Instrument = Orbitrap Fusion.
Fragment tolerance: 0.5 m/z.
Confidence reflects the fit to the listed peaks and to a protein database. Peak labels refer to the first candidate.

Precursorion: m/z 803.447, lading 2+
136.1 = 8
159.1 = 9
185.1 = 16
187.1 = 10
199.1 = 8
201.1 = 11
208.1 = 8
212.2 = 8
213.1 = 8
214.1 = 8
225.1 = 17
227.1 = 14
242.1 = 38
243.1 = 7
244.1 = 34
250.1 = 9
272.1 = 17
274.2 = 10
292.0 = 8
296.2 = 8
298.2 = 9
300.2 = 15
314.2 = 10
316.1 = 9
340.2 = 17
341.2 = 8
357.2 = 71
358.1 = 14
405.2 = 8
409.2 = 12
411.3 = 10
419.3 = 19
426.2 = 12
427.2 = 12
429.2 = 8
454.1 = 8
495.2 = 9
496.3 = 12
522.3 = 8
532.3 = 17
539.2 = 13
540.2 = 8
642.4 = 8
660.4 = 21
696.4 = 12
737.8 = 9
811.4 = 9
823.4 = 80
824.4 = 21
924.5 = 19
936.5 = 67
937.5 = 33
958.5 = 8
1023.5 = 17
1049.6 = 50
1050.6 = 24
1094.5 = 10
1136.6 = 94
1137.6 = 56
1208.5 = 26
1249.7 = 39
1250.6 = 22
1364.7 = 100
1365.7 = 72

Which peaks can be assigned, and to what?
  136.1 Imm-Y
  185.1 y1
  214.1 a2
  225.1 b2-NH3
  242.1 b2
  272.1 y2
  340.2 b3-NH3
  357.2 b3
  358.1 b3 iso1
  419.3 y3
  532.3 y4
  539.2 b5-H2O
  642.4 y5-H2O or a6
  660.4 y5
  823.4 y6
  824.4 y6 iso1
  936.5 y7
  937.5 y7 iso1
  1049.6 y8
  1050.6 y8 iso1
  1136.6 y9
  1137.6 y9 iso1
  1249.7 y10
  1250.6 y10 iso1
  1364.7 y11
  1365.7 y11 iso1

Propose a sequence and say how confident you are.
IQDLSLLYQLFSR(+10) [99%]

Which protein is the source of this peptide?
Cullin-4B (CUL4B, Q13620), residues 470 to 482.

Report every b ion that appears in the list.
b2 and b3.

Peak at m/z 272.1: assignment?
Ion y2 is the peak at m/z 272.1: the last 2 residues (SR), charge 1+.